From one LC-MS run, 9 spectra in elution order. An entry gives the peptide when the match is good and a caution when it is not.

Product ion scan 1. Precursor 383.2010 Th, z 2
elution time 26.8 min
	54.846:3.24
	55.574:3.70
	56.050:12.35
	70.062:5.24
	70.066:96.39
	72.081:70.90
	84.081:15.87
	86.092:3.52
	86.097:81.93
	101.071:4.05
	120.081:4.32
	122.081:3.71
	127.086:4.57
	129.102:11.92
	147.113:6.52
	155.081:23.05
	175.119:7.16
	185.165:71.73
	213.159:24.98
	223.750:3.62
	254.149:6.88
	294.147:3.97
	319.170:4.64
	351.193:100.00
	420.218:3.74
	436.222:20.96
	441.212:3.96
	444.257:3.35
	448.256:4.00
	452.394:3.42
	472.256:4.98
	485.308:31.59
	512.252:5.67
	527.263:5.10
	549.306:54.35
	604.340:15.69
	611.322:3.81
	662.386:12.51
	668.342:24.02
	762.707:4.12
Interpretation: PGVAFM[+15.9949]K
Posterior probability: 0.95
Not ruled out: none
Order taken from the database: none
Peak labels: 147.113 is y1 +K; 294.147 is y2 +M[+15.9949]; 441.212 is y3 +F; 512.252 is y4 +A; 611.322 is y5 +V; 668.342 is y6 +G; 155.081 is b2 +PG; 254.149 is b3 +V; 472.256 is b5 +AF; 129.102 is y1-18; 448.256 is y4-64; 604.340 is y6-64; 127.086 is a2; 444.257 is a5; 70.066 is imm(P); 72.081 is imm(V); 84.081 is imm(K-17); 120.081 is imm(F)

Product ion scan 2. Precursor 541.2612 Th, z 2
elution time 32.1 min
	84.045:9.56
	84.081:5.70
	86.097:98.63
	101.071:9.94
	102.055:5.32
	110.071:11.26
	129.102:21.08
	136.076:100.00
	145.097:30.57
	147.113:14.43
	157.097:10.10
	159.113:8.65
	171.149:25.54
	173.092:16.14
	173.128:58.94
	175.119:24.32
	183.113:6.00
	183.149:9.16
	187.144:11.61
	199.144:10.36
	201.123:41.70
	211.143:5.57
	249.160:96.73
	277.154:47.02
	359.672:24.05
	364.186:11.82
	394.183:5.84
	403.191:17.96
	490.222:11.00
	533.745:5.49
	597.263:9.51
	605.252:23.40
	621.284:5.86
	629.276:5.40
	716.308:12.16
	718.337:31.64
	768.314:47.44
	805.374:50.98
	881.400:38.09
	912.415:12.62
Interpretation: SIIYN[+0.9840]DEAR
Posterior probability: 0.99
Not ruled out: none
Order taken from the database: S1-I2, D6-A8
Peak labels: 175.119 is y1 +R; 490.222 is y4 +DEA; 605.252 is y5 +N[+0.9840]; 768.314 is y6 +Y; 881.400 is y7 +I; 201.123 is b2 +SI; 183.113 is b2-18; 173.128 is a2; 249.160 is int(IY-28); 277.154 is int(IY); 84.045 is imm(E-18); 86.097 is imm(L/I); 102.055 is imm(E); 136.076 is imm(Y)

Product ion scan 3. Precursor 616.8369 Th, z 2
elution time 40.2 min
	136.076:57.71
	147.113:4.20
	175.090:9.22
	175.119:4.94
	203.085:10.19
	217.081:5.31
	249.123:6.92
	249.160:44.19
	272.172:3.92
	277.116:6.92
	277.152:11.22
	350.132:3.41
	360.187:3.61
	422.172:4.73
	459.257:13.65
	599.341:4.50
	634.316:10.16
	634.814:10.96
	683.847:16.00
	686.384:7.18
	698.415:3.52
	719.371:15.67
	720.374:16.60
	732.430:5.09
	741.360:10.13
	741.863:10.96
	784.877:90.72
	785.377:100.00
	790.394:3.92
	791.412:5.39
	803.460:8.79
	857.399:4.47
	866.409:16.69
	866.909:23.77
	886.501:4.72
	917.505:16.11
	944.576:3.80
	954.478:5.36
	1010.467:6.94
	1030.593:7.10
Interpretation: AMINANSATIVK
Posterior probability: 0.85
Not ruled out: none
Order taken from the database: A1-M2, N6-V11
Peak labels: 147.113 is y1 +K; 732.430 is y7; 803.460 is y8 +A; 917.505 is y9 +N; 459.257 is y9^2; 1030.593 is y10 +I; 203.085 is b2 +AM; 175.090 is a2

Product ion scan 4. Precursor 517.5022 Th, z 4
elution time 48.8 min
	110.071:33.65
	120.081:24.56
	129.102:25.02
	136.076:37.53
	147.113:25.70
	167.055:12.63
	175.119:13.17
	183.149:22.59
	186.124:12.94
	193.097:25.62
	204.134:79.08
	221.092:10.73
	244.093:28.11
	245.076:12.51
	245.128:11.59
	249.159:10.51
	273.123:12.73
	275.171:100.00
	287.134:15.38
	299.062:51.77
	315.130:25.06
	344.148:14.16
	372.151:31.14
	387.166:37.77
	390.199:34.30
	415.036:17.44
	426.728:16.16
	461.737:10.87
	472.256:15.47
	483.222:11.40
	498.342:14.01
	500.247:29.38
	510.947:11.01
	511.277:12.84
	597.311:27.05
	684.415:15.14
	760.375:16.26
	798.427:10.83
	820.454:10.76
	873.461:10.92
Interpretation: PIFNDNGSGMHVHQSLWK
Posterior probability: 0.50
Not ruled out: none
Peak labels: 147.113 is y1 +K; 798.427 is y6; 472.256 is b4; 129.102 is y1-18; 183.149 is a2; 110.071 is imm(H); 120.081 is imm(F)

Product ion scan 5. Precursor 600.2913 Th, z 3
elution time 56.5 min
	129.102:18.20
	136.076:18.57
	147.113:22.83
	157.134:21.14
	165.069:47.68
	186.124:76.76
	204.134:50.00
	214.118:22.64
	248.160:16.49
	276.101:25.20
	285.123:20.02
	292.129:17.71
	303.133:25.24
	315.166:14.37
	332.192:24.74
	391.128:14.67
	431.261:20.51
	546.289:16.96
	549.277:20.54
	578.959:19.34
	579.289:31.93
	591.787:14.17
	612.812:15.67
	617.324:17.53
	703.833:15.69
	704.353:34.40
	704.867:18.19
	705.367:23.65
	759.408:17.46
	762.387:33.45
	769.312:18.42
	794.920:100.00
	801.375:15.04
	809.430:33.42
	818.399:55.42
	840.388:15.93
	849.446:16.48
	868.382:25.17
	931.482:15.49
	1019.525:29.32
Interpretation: no peptide assigned

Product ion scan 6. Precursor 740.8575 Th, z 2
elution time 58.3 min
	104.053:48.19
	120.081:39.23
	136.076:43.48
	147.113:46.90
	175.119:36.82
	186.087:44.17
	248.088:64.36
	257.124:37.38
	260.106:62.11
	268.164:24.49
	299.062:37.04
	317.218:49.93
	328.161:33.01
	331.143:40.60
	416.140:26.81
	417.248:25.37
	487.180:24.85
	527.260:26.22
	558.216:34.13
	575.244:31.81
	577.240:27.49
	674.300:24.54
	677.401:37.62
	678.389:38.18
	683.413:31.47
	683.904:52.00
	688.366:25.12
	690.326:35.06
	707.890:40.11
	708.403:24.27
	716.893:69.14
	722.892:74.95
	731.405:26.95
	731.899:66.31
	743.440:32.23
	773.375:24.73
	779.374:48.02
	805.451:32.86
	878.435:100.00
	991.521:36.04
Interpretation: GAMAYTIVVAANAND
Posterior probability: 0.90
Not ruled out: none
Order taken from the database: G1-M3, Y5-I7, A10-A13, N14-D15
Peak labels: 248.088 is y2 +ND; 575.244 is y6; 674.300 is y7 +V; 773.375 is y8 +V; 260.106 is b3 +GAM; 331.143 is b4 +A; 416.140 is y4-17; 487.180 is y5-17; 558.216 is y6-17; 577.240 is b6-18; 690.326 is b7-18; 257.124 is int(AAN); 328.161 is int(AANA); 104.053 is imm(M); 136.076 is imm(Y)

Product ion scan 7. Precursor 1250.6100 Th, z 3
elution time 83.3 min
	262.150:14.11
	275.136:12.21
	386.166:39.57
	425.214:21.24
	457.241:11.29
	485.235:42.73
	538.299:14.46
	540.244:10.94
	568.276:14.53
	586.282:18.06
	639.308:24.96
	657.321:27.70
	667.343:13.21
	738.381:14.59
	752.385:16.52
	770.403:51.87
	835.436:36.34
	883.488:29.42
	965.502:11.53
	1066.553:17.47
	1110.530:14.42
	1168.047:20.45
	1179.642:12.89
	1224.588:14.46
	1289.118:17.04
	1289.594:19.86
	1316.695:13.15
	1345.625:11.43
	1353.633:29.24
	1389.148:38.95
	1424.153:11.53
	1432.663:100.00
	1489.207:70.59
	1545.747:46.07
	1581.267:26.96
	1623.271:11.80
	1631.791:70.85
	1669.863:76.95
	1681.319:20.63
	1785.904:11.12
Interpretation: ADAQVTALLSAEEIDQC[+57.0215]FDPQQHLTNLAEIYSR as its M+3 isotope
Posterior probability: 0.99
Not ruled out: none
Order taken from the database: A1-Q4, Q16-D19, P20-Q22, N26-L27, S32-R33
Peak labels: 262.150 is y2 +SR; 425.214 is y3 +Y; 538.299 is y4 +I; 667.343 is y5 +E; 738.381 is y6 +A; 965.502 is y8 +NL; 1066.553 is y9 +T; 1179.642 is y10 +L; 1316.695 is y11 +H; 1669.863 is y14 +PQQ; 835.436 is y14^2; 1110.530 is y18^2; 1168.047 is y19^2 +D; 1224.588 is y20^2 +I; 1289.118 is y21^2 +E; 1353.633 is y22^2 +E; 1389.148 is y23^2 +A; 1432.663 is y24^2 +S; 1489.207 is y25^2 +L; 1545.747 is y26^2 +L; 1581.267 is y27^2 +A; 1631.791 is y28^2 +T; 1681.319 is y29^2 +V; 386.166 is b4; 485.235 is b5 +V; 586.282 is b6 +T; 657.321 is b7 +A; 770.403 is b8 +L; 883.488 is b9 +L; 1424.153 is y24-17^2; 1623.271 is y28-17^2; 568.276 is b6-18; 639.308 is b7-18; 752.385 is b8-18; 457.241 is a5

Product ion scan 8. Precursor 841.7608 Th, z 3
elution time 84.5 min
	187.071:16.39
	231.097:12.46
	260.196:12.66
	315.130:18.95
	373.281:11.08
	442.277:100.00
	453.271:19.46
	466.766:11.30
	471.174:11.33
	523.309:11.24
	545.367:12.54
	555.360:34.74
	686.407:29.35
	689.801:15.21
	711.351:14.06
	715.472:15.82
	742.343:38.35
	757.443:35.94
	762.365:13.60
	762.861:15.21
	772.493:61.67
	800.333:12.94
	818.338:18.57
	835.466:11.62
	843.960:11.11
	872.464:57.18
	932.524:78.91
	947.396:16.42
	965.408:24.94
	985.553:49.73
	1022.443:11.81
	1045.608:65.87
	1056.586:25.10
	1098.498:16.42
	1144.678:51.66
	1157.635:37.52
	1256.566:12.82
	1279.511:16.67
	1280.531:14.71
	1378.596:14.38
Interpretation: EETETDLFGEQVVLC[+57.0215]GGLTALIK as its M+1 isotope
Posterior probability: 0.99
Not ruled out: none
Order taken from the database: E1-L7, Q11-V12, G17-L18, T19-A20, I22-K23
Peak labels: 260.196 is y2 +IK; 373.281 is y3 +L; 545.367 is y5 +TA; 715.472 is y7 +GL; 772.493 is y8 +G; 932.524 is y9 +C[+57.0215]; 466.766 is y9^2; 1045.608 is y10 +L; 523.309 is y10^2; 1144.678 is y11 +V; 686.407 is y13^2 +QV; 818.338 is b7; 965.408 is b8 +F; 1022.443 is b9 +G; 1378.596 is b12 +EQV; 843.960 is y16-18^2; 471.174 is b4-18; 800.333 is b7-18; 947.396 is b8-18; 231.097 is a2; 187.071 is int(GE); 315.130 is int(GEQ)

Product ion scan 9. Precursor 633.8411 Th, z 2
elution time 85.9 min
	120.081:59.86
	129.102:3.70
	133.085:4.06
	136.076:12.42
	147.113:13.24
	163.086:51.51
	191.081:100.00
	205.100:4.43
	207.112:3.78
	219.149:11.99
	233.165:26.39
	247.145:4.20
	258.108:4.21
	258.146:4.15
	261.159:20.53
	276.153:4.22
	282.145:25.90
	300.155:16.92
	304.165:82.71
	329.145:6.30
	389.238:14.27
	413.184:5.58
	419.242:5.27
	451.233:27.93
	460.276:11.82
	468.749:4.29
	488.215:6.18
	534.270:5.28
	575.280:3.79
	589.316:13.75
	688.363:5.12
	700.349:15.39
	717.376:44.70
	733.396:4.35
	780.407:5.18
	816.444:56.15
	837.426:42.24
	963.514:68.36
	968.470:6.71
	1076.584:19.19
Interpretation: [+43.0058]-FLFVQEAIEK
Posterior probability: 0.90
Not ruled out: none
Order taken from the database: none
Peak labels: 147.113 is y1 +K; 276.153 is y2 +E; 389.238 is y3 +I; 460.276 is y4 +A; 589.316 is y5 +E; 717.376 is y6 +Q; 816.444 is y7 +V; 963.514 is y8 +F; 191.081 is b1 +[+43.0058]-F; 304.165 is b2 +L; 451.233 is b3 +F; 129.102 is y1-18; 258.146 is y2-18; 700.349 is y6-17; 163.086 is a1; 219.149 is int(FV-28); 233.165 is int(LF-28); 247.145 is int(FV); 258.108 is int(QE); 261.159 is int(LF); 329.145 is int(QEA); 120.081 is imm(F)

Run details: The sample originates from Synechocystis sp. PCC 6803 substr. GT-S. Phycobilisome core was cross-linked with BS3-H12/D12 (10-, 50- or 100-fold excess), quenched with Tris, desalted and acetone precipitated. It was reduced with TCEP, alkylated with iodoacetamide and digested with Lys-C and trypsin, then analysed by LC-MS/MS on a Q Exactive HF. The sample: treatment: BS3 chemical cross-linking. The protein sample was treated with trypsin for digestion. Measured on Q Exactive HF.